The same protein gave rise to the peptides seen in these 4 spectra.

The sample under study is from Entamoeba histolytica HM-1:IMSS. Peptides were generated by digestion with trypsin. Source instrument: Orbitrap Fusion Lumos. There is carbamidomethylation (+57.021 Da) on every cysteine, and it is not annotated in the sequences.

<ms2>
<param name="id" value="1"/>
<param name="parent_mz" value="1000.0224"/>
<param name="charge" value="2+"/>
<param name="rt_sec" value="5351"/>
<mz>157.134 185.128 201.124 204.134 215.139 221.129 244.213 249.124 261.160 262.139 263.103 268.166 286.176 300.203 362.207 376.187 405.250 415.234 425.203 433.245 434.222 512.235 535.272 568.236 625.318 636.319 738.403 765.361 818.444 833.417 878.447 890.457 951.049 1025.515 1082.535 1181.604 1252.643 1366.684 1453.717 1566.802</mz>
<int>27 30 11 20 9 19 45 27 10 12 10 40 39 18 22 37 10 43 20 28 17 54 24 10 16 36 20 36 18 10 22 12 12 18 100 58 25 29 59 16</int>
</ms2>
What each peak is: a2 = 157.13 | b2 = 185.13 | int(LS) = 201.12 | y2 = 204.13 | int(IT) = 215.14 | int(TF-CO) = 221.13 | int(TF) = 249.12 | int(FL) = 261.16 | b3-H2O = 268.17 | b3 = 286.18 | int(ITF) = 362.21 | a4 = 405.25 | b4-H2O = 415.23 | b4 = 433.25 | y4 = 434.22 | y5 = 535.27 | y6 = 636.32 | y7 = 765.36 | b8 = 818.44 | y8 = 878.45 | y9 = 1025.52 | y10 = 1082.54 | y11 = 1181.60 | y12 = 1252.64 | y13 = 1366.68 | y14 = 1453.72 | y15 = 1566.80
Top hit: AITFLSNAVGFIETTTEGK (prob. 0.99)

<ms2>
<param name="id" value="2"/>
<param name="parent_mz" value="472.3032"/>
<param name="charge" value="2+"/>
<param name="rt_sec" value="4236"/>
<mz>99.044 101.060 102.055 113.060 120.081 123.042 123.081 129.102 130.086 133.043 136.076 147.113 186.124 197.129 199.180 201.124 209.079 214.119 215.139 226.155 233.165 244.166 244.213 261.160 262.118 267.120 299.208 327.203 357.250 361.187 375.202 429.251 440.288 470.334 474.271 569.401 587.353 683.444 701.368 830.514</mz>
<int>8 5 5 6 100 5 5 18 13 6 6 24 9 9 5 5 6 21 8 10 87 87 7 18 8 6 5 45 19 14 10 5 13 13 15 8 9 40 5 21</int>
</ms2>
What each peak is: F immonium = 120.08 | y1-H2O = 129.10 | y1-NH3 = 130.09 | y1 = 147.11 | int(NV-CO) = 186.12 | int(NV) = 214.12 | y2-H2O = 226.16 | a2 = 233.17 | y2 = 244.17 | b2 = 261.16 | int(FN) = 262.12 | int(NVL) = 327.20 | y3 = 357.25 | int(FNV) = 361.19 | b3 = 375.20 | int(NVLL) = 440.29 | y4 = 470.33 | b4 = 474.27 | y5 = 569.40 | b5 = 587.35 | y6 = 683.44 | y7 = 830.51
Top hit: LFNVLLPK (prob. 0.99)

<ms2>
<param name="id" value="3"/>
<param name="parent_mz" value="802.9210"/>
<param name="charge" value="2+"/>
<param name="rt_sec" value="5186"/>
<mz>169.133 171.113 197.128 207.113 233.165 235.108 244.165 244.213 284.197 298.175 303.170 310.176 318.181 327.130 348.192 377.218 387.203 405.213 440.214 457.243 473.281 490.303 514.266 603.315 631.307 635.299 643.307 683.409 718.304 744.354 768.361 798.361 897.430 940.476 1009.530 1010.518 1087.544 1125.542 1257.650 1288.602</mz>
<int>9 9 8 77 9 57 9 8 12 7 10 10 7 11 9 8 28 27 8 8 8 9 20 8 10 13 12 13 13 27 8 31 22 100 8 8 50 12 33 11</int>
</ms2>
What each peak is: int(PV-CO) = 169.13 | int(IG) = 171.11 | int(PV) = 197.13 | a2 = 207.11 | b2 = 235.11 | int(IGL) = 284.20 | int(PVT) = 298.18 | y2 = 310.18 | int(FIG) = 318.18 | b3 = 348.19 | a4 = 377.22 | b4-H2O = 387.20 | b4 = 405.21 | y3-NH3 = 440.21 | y3 = 457.24 | y4 = 514.27 | int(PVTEGF) = 631.31 | y5 = 643.31 | y6 = 744.35 | y8 = 940.48 | y9 = 1087.54 | y11 = 1257.65
Top hit: SFIGLFPVTEGFYK (prob. 0.99)

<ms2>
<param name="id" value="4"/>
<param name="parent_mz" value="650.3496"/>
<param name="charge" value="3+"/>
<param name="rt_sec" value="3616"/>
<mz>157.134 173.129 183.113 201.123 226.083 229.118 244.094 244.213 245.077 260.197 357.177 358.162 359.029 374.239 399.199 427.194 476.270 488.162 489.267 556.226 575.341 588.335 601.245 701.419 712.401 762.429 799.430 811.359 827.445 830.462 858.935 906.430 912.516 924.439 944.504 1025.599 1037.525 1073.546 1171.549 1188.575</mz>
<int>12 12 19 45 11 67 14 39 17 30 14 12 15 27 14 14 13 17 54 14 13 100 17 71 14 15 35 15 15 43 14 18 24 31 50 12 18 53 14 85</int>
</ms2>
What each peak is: y2 = 260.20 | a4 = 399.20 | b4 = 427.19 | y4 = 476.27 | y5 = 575.34 | y6 = 712.40 | y7 = 799.43 | b8 = 811.36 | y15^2 = 830.46 | b9-H2O = 906.43 | y8 = 912.52 | b9 = 924.44 | y9 = 1025.60 | b10 = 1037.53
Top hit: STTHPEASLIISHVSELK (prob. 0.99)
Looks chimeric with: IDENEIVDNLK (2+, m/z 651.33): b2 = 229.12 | b3 = 358.16 | y3 = 374.24 | y4 = 489.27 | y5 = 588.34 | b5 = 601.25 | y6 = 701.42 | y8 = 944.50 | y9 = 1073.55 | y10 = 1188.58

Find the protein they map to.
HEAT repeat domain containing protein (EHI_064450, C4M0B4).

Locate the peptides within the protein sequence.
STTHPEASLIISHVSELK (151-168), AITFLSNAVGFIETTTEGK (186-204), LFNVLLPK (522-529), SFIGLFPVTEGFYK (960-973).

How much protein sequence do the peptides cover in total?
A total of 59 of 1062 residues (6%).